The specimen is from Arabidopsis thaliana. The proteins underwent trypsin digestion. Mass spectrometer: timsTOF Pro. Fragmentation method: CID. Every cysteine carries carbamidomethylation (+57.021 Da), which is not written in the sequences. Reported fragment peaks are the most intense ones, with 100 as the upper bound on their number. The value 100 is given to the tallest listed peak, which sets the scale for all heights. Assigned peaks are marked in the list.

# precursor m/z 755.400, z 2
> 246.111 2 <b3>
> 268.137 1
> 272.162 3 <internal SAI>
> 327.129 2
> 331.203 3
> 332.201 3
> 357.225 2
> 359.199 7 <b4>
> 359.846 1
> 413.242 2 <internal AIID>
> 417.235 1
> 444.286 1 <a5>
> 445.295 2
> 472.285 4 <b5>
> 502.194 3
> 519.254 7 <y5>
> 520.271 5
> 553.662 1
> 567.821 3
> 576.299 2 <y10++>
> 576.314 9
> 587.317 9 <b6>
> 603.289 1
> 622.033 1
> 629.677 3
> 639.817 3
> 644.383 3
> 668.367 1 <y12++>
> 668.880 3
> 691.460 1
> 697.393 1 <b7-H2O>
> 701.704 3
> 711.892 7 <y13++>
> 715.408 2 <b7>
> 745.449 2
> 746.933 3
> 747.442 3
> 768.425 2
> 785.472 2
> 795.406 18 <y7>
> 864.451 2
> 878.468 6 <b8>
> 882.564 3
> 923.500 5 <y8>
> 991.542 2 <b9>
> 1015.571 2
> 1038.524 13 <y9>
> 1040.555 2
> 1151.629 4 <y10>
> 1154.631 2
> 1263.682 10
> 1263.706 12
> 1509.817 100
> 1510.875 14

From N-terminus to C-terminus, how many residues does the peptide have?
Number of residues: 14.

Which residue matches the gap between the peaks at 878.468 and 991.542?
The distance between the peaks is 113.074, which fits the residue mass of leucine or isoleucine (L/I), 113.084.

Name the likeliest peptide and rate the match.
{"SSAIIDKYIGESAR": "99%"}

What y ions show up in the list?
y5, y7, y8, y9, y10, y12 and y13.

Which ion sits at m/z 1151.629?
The peak at m/z 1151.629 is assigned to y10, which represents the last 10 residues (IDKYIGESAR), charge 1+.

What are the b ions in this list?
b3, b4, b5, b6, b7, b8 and b9.